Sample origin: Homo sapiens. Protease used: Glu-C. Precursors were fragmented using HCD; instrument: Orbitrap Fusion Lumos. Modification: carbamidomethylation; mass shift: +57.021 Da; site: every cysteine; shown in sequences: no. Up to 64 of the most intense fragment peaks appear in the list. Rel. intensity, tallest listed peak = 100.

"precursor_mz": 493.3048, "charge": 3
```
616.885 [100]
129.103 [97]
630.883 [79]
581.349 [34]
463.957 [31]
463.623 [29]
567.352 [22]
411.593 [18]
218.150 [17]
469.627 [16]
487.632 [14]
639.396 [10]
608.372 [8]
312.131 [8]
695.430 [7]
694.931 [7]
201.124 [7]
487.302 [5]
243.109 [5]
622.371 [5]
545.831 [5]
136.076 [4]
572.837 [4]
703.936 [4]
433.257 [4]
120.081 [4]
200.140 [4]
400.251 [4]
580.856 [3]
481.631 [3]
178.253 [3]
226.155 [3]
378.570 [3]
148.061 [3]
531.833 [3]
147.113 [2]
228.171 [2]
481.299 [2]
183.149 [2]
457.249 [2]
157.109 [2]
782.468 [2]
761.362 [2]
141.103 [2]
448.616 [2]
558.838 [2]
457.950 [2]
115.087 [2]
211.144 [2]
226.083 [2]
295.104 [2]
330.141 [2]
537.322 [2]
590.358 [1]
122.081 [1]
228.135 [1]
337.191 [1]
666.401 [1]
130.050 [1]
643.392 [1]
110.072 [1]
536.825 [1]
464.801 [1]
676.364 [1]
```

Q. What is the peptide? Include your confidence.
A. RLYPLRKYAVKA
Est. probability: 0.99

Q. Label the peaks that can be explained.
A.
| m/z | ion |
|---|---|
| 218.150 | y2 |
| 433.257 | b3 |
| 643.392 | b5 |
| 400.251 | b6²⁺ |
| 545.831 | b8²⁺ |
| 581.349 | b9²⁺ |
| 630.883 | b10²⁺ |
| 694.931 | b11²⁺ |
| 200.140 | y2-H2O |
| 201.124 | y2-NH3 |
| 782.468 | b6-NH3 |
| 536.825 | b8-H2O²⁺ |
| 537.322 | b8-NH3²⁺ |
| 572.837 | b9-NH3²⁺ |
| 622.371 | b10-NH3²⁺ |
| 487.302 | precursor-H2O³⁺ |
| 487.632 | precursor-NH3³⁺ |
| 136.076 | immonium Y |
| 695.430 | b11²⁺+i |